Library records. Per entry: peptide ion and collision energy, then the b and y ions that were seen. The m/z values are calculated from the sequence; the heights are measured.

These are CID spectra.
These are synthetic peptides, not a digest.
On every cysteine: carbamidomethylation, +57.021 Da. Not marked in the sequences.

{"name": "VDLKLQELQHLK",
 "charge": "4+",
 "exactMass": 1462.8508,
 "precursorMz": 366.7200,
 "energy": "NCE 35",
 "mz_values": [1008.584,895.500,826.467,767.441,697.424,638.398,625.385,602.838,568.843,534.308,525.314,504.795,470.279,455.601,448.253,417.259,413.737,402.228,397.256,384.224,379.564,349.216,336.866,328.187,319.703,285.186,263.161,260.197,215.103,199.132,175.776,147.113,133.090],
 "intensity_values": [1,1,1,5,1,6,2,1,49,1,17,44,4,999,2,676,2,4,7,4,17,12,4,2,17,1,5,8,52,2,1,4,1],
 "assignment": ["y(8)","y(7)","b(7)","y(6)","b(6)","y(5)","y(10)^2+","b(10)^2+","y(9)^2+","b(9)^2+","y(4)","y(8)^2+","b(8)^2+","y(11)^3+","y(7)^2+","y(10)^3+","b(7)^2+","b(10)^3+","y(3)","y(6)^2+","y(9)^3+","b(6)^2+","y(8)^3+","b(3)","y(5)^2+","b(5)^2+","y(4)^2+","y(2)","b(2)","y(3)^2+","y(4)^3+","y(1)","y(3)^3+"]}

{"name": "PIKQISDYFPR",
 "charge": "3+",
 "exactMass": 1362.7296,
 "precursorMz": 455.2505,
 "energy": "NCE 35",
 "mz_values": [1092.572,1025.505,945.504,897.446,784.362,782.441,697.330,667.414,633.846,595.316,582.303,580.382,577.304,546.790,513.256,473.256,467.298,449.227,419.240,392.685,391.724,349.169,339.239,334.211,291.655,290.694,272.172,234.152,211.144,210.124,175.119],
 "intensity_values": [4,64,23,34,335,86,758,91,391,7,999,127,902,56,26,127,128,489,880,282,605,27,48,131,111,138,556,4,158,32,67],
 "assignment": ["b(9)","y(8)","b(8)","y(7)","y(6)","b(7)","y(5)","b(6)","y(10)^2+","b(10)^2+","y(4)","b(5)","y(9)^2+","b(9)^2+","y(8)^2+","b(8)^2+","b(4)","y(7)^2+","y(3)","y(6)^2+","b(7)^2+","y(5)^2+","b(3)","b(6)^2+","y(4)^2+","b(5)^2+","y(2)","b(4)^2+","b(2)","y(3)^2+","y(1)"]}

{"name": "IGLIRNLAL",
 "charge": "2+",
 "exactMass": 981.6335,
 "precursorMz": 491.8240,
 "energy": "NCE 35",
 "mz_values": [869.557,851.546,812.535,780.509,699.451,667.425,586.367,553.382,435.282,430.266,426.277,406.771,397.281,390.758,350.229,334.216,316.223,284.197,277.195,203.139,171.113,132.102],
 "intensity_values": [253,644,172,750,414,138,451,164,210,32,999,297,87,140,3,43,17,183,4,350,52,1],
 "assignment": ["y(8)","b(8)","y(7)","b(7)","y(6)","b(6)","y(5)","b(5)","y(8)^2+","y(4)","b(8)^2+","y(7)^2+","b(4)","b(7)^2+","y(6)^2+","b(6)^2+","y(3)","b(3)","b(5)^2+","y(2)","b(2)","y(1)"]}

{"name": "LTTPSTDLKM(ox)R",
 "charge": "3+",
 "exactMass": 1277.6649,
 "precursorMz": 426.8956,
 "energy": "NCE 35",
 "mz_values": [957.525,866.440,716.346,678.360,601.319,583.298,563.333,552.784,532.774,500.271,482.250,479.266,450.249,433.724,413.239,390.208,339.684,322.154,316.187,282.170,215.139,175.119],
 "intensity_values": [1,1,12,1,4,184,2,3,999,4,259,2,1,7,8,7,6,7,8,86,130,8],
 "assignment": ["b(9)","y(7)","b(7)","y(5)","b(6)","y(10)^2+","y(4)","b(10)^2+","y(9)^2+","b(5)","y(8)^2+","b(9)^2+","y(3)","y(7)^2+","b(4)","y(6)^2+","y(5)^2+","y(2)","b(3)","y(4)^2+","b(2)","y(1)"]}

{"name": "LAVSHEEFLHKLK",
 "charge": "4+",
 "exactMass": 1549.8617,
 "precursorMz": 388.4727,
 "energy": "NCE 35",
 "mz_values": [1043.588,1026.526,914.546,913.441,785.503,766.373,683.878,646.343,638.435,637.330,634.343,590.827,582.296,525.351,522.298,513.766,508.288,479.933,456.254,431.231,423.231,394.221,393.255,388.533,388.292,371.229,348.534,319.169,305.520,284.197,263.179,262.506,260.197,254.648,213.483,194.650,185.128,147.113,130.102],
 "intensity_values": [1,1,2,4,1,1,1,6,2,1,78,33,8,18,16,13,6,802,999,2,78,31,9,1,1,11,1,2,1,3,5,1,4,13,1,1,81,3,2],
 "assignment": ["y(8)","b(9)","y(7)","b(8)","y(6)","b(7)","y(11)^2+","b(11)^2+","y(5)","b(6)","y(10)^2+","y(9)^2+","b(10)^2+","y(4)","y(8)^2+","b(9)^2+","b(5)","y(12)^3+","y(11)^3+","b(11)^3+","y(10)^3+","y(9)^3+","y(6)^2+","b(10)^3+","y(3)","b(4)","y(8)^3+","b(6)^2+","y(7)^3+","b(3)","y(4)^2+","y(6)^3+","y(2)","b(5)^2+","y(5)^3+","y(3)^2+","b(2)","y(1)","y(3)^3+"]}

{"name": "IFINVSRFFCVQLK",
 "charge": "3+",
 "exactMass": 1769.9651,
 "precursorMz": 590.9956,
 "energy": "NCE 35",
 "mz_values": [1397.736,1283.693,1124.625,1097.592,977.557,941.491,830.488,829.448,812.937,794.423,756.395,755.914,699.372,692.366,674.387,647.354,642.832,642.350,549.300,489.282,488.287,487.324,471.249,415.748,397.715,388.255,374.244,324.181,261.160,260.197,244.166,194.631],
 "intensity_values": [1,1,3,1,12,14,38,176,43,32,999,999,273,20,7,39,61,61,44,39,23,29,15,17,8,21,19,5,104,19,5,1],
 "assignment": ["y(11)","y(10)","b(9)","y(8)","b(8)","y(7)","b(7)","y(13)^2+","b(13)^2+","y(6)","b(12)^2+","y(12)^2+","y(11)^2+","b(11)^2+","b(6)","y(5)","b(10)^2+","y(10)^2+","y(8)^2+","b(8)^2+","b(4)","y(4)","y(7)^2+","b(7)^2+","y(6)^2+","y(3)","b(3)","y(5)^2+","b(2)","y(2)","y(4)^2+","y(3)^2+"]}

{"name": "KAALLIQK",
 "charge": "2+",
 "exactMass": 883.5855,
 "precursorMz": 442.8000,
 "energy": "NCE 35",
 "mz_values": [756.498,738.487,685.461,614.424,610.429,501.340,497.345,388.255,384.261,378.753,343.234,305.718,275.171,271.176,251.173,249.176,200.139,147.113],
 "intensity_values": [999,318,464,106,226,153,160,153,105,62,65,21,77,46,27,92,65,150],
 "assignment": ["y(7)","b(7)","y(6)","y(5)","b(6)","y(4)","b(5)","y(3)","b(4)","y(7)^2+","y(6)^2+","b(6)^2+","y(2)","b(3)","y(4)^2+","b(5)^2+","b(2)","y(1)"]}

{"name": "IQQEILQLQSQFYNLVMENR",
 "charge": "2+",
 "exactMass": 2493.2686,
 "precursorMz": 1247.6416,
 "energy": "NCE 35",
 "mz_values": [1996.032,1946.038,1882.948,1846.970,1769.864,1733.886,1641.805,1619.843,1528.721,1456.779,1400.663,1313.631,1309.711,1185.572,1181.652,1127.070,1094.620,1063.041,1038.504,966.562,941.978,885.436,875.440,853.478,821.406,764.864,761.397,725.419,657.319,648.313,612.335,549.245,499.251,418.204,370.208],
 "intensity_values": [57,400,279,215,387,106,527,205,763,252,999,341,152,731,125,128,301,15,630,402,16,8,628,213,27,4,265,184,8,396,185,718,65,108,7],
 "assignment": ["y(16)","b(16)","y(15)","b(15)","y(14)","b(14)","y(13)","b(13)","y(12)","b(12)","y(11)","y(10)","b(11)","y(9)","b(10)","y(18)^2+","b(9)","y(17)^2+","y(8)","b(8)","y(15)^2+","y(14)^2+","y(7)","b(7)","y(13)^2+","y(12)^2+","y(6)","b(6)","y(10)^2+","y(5)","b(5)","y(4)","b(4)","y(3)","b(3)"]}

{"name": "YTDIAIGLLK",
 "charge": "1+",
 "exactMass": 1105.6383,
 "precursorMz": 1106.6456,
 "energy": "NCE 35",
 "mz_values": [960.540,943.582,847.456,842.535,734.372,727.508,677.350,614.424,564.266,543.386,493.229,430.302,380.145,373.281],
 "intensity_values": [307,60,999,164,753,819,135,436,226,589,98,685,78,48],
 "assignment": ["b(9)","y(9)","b(8)","y(8)","b(7)","y(7)","b(6)","y(6)","b(5)","y(5)","b(4)","y(4)","b(3)","y(3)"]}

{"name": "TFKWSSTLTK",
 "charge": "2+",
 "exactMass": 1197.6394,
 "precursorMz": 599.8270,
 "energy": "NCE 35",
 "mz_values": [1097.599,1052.541,951.493,950.531,838.409,822.436,737.362,650.330,636.356,563.298,549.324,549.303,526.774,476.250,475.769,462.292,377.218,369.184,361.245,325.668,275.166,249.123,248.160],
 "intensity_values": [1,46,124,282,13,999,10,32,380,184,141,141,15,760,760,24,55,3,13,3,1,32,28],
 "assignment": ["y(9)","b(9)","b(8)","y(8)","b(7)","y(7)","b(6)","b(5)","y(6)","b(4)","y(5)","y(9)^2+","b(9)^2+","b(8)^2+","y(8)^2+","y(4)","b(3)","b(6)^2+","y(3)","b(5)^2+","y(5)^2+","b(2)","y(2)"]}

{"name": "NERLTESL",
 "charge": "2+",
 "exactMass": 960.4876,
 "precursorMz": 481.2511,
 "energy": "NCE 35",
 "mz_values": [847.452,830.400,743.368,718.409,614.326,562.308,513.278,449.224,424.230,415.704,400.194,372.188,359.708,348.177,307.666,257.143,244.093,219.134,132.102],
 "intensity_values": [13,438,999,247,450,85,244,206,26,748,121,75,1,161,10,3,91,575,1],
 "assignment": ["y(7)","b(7)","b(6)","y(6)","b(5)","y(5)","b(4)","y(4)","y(7)^2+","b(7)^2+","b(3)","b(6)^2+","y(6)^2+","y(3)","b(5)^2+","b(4)^2+","b(2)","y(2)","y(1)"]}

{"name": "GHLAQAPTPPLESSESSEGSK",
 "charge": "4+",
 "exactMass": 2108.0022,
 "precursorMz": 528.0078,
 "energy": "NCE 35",
 "mz_values": [1083.595,970.510,938.440,909.929,901.426,897.380,845.408,810.348,801.892,801.878,776.405,758.376,723.316,693.854,675.357,667.310,650.338,618.783,606.822,594.273,578.305,542.301,513.715,507.267,507.241,449.193,437.233,420.209,405.677,388.706,379.209,362.161,338.182,308.172,297.640,291.166,289.656,254.137,254.124,234.145,210.608,195.088,154.589],
 "intensity_values": [3,4,5,45,4,46,5,74,69,69,78,123,304,72,12,309,204,22,124,999,459,55,301,457,457,306,143,138,204,185,32,93,39,19,159,80,350,59,59,30,8,26,4],
 "assignment": ["b(11)","b(10)","b(19)^2+","b(18)^2+","y(18)^2+","y(9)","b(17)^2+","y(8)","b(16)^2+","y(16)^2+","b(8)","b(15)^2+","y(7)","b(14)^2+","b(7)","y(13)^2+","b(13)^2+","y(12)^2+","b(12)^2+","y(6)","b(6)","b(11)^2+","y(10)^2+","b(5)","y(5)","y(9)^2+","b(9)^2+","y(4)","y(8)^2+","b(8)^2+","b(4)","y(7)^2+","b(7)^2+","b(3)","y(6)^2+","y(3)","b(6)^2+","b(5)^2+","y(5)^2+","y(2)","y(4)^2+","b(2)","b(3)^2+"]}

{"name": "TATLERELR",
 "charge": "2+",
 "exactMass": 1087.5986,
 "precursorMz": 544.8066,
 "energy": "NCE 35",
 "mz_values": [987.558,916.521,914.494,815.473,801.410,702.389,672.367,573.347,516.266,494.283,458.764,457.751,417.246,408.240,401.209,387.224,351.698,336.687,288.203,287.177,274.140,175.119,173.092],
 "intensity_values": [3,12,173,16,999,28,66,77,73,55,55,11,56,22,3,17,8,3,815,133,29,96,24],
 "assignment": ["y(8)","y(7)","b(8)","y(6)","b(7)","y(5)","b(6)","y(4)","b(5)","y(8)^2+","y(7)^2+","b(8)^2+","y(3)","y(6)^2+","b(7)^2+","b(4)","y(5)^2+","b(6)^2+","y(2)","y(4)^2+","b(3)","y(1)","b(2)"]}

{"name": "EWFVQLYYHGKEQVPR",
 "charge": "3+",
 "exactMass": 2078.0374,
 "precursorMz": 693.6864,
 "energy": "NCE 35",
 "mz_values": [1266.594,1129.535,1113.580,975.505,966.472,952.970,950.517,904.444,882.465,813.458,808.931,803.409,790.880,759.397,756.436,726.359,695.367,662.311,638.825,633.801,628.341,562.266,557.294,499.299,475.762,463.198,407.233,378.722,371.240,316.129,272.172,250.153],
 "intensity_values": [3,14,13,15,6,46,22,21,659,88,504,13,13,999,23,24,91,115,581,12,114,27,221,47,137,36,54,13,13,32,25,3],
 "assignment": ["b(9)","b(8)","y(9)","y(15)^2+","b(7)","b(15)^2+","y(8)","b(14)^2+","y(14)^2+","y(7)","y(13)^2+","b(6)","b(12)^2+","y(12)^2+","y(6)","b(11)^2+","y(11)^2+","b(10)^2+","y(10)^2+","b(9)^2+","y(5)","b(4)","y(9)^2+","y(4)","y(8)^2+","b(3)","y(7)^2+","y(6)^2+","y(3)","b(2)","y(2)","y(4)^2+"]}